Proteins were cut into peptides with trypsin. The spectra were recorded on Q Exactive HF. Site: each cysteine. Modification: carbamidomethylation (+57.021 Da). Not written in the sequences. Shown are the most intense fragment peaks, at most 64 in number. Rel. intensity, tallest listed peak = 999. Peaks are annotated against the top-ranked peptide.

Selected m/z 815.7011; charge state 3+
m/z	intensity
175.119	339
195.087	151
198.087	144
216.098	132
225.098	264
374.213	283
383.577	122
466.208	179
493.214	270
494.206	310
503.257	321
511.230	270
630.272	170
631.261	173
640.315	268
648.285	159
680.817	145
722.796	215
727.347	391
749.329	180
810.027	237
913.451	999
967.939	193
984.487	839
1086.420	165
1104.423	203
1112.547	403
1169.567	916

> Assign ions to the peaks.
175.119 y1 +R | 374.213 y3 +QA | 503.257 y4 +E | 640.315 y5 +H | 727.347 y6 +S | 913.451 y8 +VS | 984.487 y9 +A | 1112.547 y10 +Q | 1169.567 y11 +G | 967.939 y18 2+ | 216.098 b2 +QS | 511.230 b5 +GTH | 648.285 b6 +H | 749.329 b7 +T | 198.087 b2-H2O | 493.214 b5-H2O | 494.206 b5-NH3 | 630.272 b6-H2O | 631.261 b6-NH3 | 722.796 b14-NH3 2+ | 810.027 p-NH3 3+ | 195.087 internal HG | 225.098 internal SH | 466.208 internal HEQA

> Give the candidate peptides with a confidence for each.
QSGTHHTESSSHGQAVSSHEQAR
Confidence in the match: 98%

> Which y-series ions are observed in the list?
y1, y3, y4, y5, y6, y8, y9, y10, y11 and y18.